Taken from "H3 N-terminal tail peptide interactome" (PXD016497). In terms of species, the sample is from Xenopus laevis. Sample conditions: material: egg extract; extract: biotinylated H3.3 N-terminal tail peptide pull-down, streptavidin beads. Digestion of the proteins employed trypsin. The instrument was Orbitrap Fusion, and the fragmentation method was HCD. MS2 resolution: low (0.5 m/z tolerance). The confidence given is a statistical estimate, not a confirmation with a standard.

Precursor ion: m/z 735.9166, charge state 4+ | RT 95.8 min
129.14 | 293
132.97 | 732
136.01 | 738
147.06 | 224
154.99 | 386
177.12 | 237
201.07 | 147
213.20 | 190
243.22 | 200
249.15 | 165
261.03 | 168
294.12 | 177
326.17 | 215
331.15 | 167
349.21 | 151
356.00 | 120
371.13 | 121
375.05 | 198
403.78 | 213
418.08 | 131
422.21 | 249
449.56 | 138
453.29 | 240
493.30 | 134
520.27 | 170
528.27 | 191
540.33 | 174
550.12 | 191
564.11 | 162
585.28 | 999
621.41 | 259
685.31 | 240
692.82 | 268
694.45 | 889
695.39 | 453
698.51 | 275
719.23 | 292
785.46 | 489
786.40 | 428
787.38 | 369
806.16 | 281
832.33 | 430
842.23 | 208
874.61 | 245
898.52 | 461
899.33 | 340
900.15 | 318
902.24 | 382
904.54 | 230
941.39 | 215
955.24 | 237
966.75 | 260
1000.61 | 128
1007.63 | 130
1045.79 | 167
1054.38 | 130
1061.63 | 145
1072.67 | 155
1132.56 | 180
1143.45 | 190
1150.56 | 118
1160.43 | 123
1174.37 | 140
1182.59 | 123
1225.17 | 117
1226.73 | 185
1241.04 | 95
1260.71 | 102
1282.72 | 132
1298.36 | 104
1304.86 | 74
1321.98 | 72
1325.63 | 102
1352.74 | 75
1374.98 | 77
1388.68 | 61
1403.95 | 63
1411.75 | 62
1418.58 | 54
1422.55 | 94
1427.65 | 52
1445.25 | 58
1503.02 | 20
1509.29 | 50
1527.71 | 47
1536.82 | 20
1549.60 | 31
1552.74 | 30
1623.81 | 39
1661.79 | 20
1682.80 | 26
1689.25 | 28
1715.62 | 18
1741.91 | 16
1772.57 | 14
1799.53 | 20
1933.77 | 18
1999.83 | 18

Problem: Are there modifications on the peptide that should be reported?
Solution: No, nothing to report.

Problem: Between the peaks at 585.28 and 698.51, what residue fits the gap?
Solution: That is a gap of 113.23, so it matches leucine or isoleucine (L/I) (residue mass 113.08).

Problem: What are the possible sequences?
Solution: QKADEAYLIGKGLPPVQAYLSIPDIIK [99%]

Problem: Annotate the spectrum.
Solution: b(2)++ or y(1)-H2O+ = 129.14, Imm-Y = 136.01, y(1)+ = 147.06, y(2)-NH3+ = 243.22, b(7)++ = 403.78, b(15)+++ = 528.27, y(5)+ = 585.28, b(13)-H2O++ = 685.31, b(13)++ = 694.45, y(6)+ = 698.51, y(7)+ = 785.46, y(8)+ = 898.52, y(8)+ M+1 = 899.33, y(18)++ = 955.24, y(9)+ = 1061.63, y(10)+ = 1132.56, y(11)+ = 1260.71, y(24)-H2O++ = 1298.36, b(26)-H2O++ = 1388.68

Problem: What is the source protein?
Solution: Pyruvate carboxylase (pc.L, A0A974D4L2), residues 78 to 104.

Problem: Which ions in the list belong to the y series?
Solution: y1, y5, y6, y7, y8, y9, y10, y11 and y18.